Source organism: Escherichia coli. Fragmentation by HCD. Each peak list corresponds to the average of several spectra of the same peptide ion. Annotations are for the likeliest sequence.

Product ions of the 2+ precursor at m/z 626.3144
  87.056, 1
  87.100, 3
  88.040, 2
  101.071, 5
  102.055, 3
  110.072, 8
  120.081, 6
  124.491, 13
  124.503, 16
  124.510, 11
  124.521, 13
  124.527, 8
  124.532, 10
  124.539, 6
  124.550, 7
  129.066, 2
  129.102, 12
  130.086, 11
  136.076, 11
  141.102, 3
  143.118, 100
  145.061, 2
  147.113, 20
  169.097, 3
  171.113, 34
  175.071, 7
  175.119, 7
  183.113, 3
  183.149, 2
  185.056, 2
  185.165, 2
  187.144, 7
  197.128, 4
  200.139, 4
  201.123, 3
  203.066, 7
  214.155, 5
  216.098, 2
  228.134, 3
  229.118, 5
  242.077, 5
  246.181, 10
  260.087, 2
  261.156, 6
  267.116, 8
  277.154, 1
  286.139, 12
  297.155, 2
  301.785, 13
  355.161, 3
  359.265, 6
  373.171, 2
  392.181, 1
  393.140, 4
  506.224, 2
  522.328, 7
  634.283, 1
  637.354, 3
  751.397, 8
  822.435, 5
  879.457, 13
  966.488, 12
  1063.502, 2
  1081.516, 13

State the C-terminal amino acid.
Lysine, i.e. K.

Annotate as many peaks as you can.
ion	m/z
immonium N	87.056
immonium D	88.040
int(GA-CO)	101.071
int(GA)	129.066
y(1)-H2O	129.102
y(1)-NH3	130.086
immonium Y	136.076
a(2)	143.118
int(SG)	145.061
y(1)	147.113
b(2)	171.113
int(DS-CO)	175.071
int(DS-H2O)	185.056
int(LD-CO)	201.123
int(DS)	203.066
int(SGA)	216.098
int(LD)	229.118
int(DSG-H2O)	242.077
y(2)	246.181
int(DSG)	260.087
int(YL)	277.154
b(3)	286.139
b(4)-H2O	355.161
y(3)	359.265
b(4)	373.171
int(DYL)	392.181
int(NDY)	393.140
int(NDYL)	506.224
y(4)	522.328
y(5)	637.354
y(6)	751.397
y(7)	822.435
y(8)	879.457
y(9)	966.488
y(10)-H2O	1063.502
y(10)	1081.516

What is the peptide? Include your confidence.
1. GLDSGANDYLVK (0.99)

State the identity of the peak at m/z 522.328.
m/z 522.328 is identified as y(4), representing the last 4 residues (YLVK), charge 1+.

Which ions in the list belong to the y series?
y1, y2, y3, y4, y5, y6, y7, y8, y9 and y10.

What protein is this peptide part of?
Transcriptional regulatory protein HprR (hprR, P76340), residues 89 to 100.